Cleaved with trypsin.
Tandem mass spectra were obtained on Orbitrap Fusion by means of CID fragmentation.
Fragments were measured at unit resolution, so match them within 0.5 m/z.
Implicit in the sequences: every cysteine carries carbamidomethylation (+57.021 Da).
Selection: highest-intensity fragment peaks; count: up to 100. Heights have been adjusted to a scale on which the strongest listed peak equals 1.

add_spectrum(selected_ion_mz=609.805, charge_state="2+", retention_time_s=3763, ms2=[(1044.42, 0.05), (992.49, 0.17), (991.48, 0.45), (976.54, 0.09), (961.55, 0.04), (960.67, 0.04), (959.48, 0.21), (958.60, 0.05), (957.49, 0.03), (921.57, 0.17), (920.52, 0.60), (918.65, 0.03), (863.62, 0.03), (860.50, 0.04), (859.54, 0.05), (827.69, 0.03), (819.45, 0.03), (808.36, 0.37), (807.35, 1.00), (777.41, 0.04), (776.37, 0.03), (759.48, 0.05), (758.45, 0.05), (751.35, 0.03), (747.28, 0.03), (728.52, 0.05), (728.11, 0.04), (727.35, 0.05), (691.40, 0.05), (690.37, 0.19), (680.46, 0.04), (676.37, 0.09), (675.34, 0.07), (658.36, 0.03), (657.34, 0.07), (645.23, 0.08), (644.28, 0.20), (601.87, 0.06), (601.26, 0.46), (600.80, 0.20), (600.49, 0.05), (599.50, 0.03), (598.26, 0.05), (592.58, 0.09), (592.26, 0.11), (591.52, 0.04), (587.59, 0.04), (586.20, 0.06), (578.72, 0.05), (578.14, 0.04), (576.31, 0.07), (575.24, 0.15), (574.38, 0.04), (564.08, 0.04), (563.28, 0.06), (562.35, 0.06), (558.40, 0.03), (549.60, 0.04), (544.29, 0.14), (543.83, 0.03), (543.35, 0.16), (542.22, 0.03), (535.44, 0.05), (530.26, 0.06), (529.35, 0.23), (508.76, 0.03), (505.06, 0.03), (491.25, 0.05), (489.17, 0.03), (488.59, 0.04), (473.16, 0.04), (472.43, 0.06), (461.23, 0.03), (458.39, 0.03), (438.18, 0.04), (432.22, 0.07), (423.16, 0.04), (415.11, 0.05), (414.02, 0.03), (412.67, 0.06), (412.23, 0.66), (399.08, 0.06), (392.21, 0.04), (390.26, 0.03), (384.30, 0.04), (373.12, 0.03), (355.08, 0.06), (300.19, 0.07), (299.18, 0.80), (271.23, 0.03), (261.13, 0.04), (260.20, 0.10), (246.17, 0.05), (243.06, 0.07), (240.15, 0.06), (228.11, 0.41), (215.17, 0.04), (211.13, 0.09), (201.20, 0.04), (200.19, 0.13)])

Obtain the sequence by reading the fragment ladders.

The precursor at m/z 609.805 with charge 2+ has a neutral mass of 1217.595 Da.

y ladder, read from the C-terminal end, beginning with water plus a proton (19.018):
y2 246.17: +227.15 = a gap that may be A + R, or K/Q + V, or L/I + N (this step gives no order)
y(n) 529.35: +283.18 = a gap that may be P + W (this step gives no order)
y(n) 644.28: +114.93 = D
y(n) 807.35: +163.07 = Y
y(n) 920.52: +113.17 = L/I
y(n) 991.48: +70.96 = A
From the last y ion up to MH+: 227.12 = a gap that may be A + R, or K/Q + V, or L/I + N (this step gives no order)

b fragments, read from the N-terminus, starting with one proton (1.007):
b2 228.11: +227.10 = a gap that may be A + R, or K/Q + V, or L/I + N (this step gives no order)
b3 299.18: +71.07 = A
b4 412.23: +113.05 = L/I
b5 575.24: +163.01 = Y
b6 690.37: +115.13 = D
b7 747.28: +56.91 = G
b(n) 1044.42: +297.14 = a gap that may be C(+57.02) + H (this step gives no order)
Taking water and the last b ion from MH+ leaves 156.17 = R

The complement of y 246.17 lies 226.16 from b 747.28: a gap that may be E + P, or L/I + L/I (this step gives no order)
The complement of y 246.17 lies 70.98 from b 1044.42: A

What the steps support is [gap 227.10]ALYDG[gap 226.16]AR; they leave the rest open. Read L as L or I.

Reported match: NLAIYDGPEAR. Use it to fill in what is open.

227.10 Da is NL, whose residues add up to 227.127.
226.16 Da is PE, whose residues add up to 226.095.
The peptide's calculated mass is 1217.604 Da.

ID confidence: firm, 99%
Peak labels:
m/z 200.19: a2
m/z 211.13: b2-NH3
m/z 228.11: b2
m/z 246.17: y2
m/z 271.23: a3
m/z 299.18: b3
m/z 384.30: a4
m/z 412.23: b4
m/z 529.35: y5
m/z 530.26: y5 M+1
m/z 575.24: b5
m/z 576.31: b5 M+1
m/z 601.26: parent-H2O^2
m/z 644.28: y6
m/z 645.23: y6 M+1
m/z 690.37: b6
m/z 691.40: b6 M+1
m/z 747.28: b7
m/z 807.35: y7
m/z 808.36: y7 M+1
m/z 920.52: y8
m/z 921.57: y8 M+1
m/z 991.48: y9
m/z 992.49: y9 M+1
m/z 1044.42: b10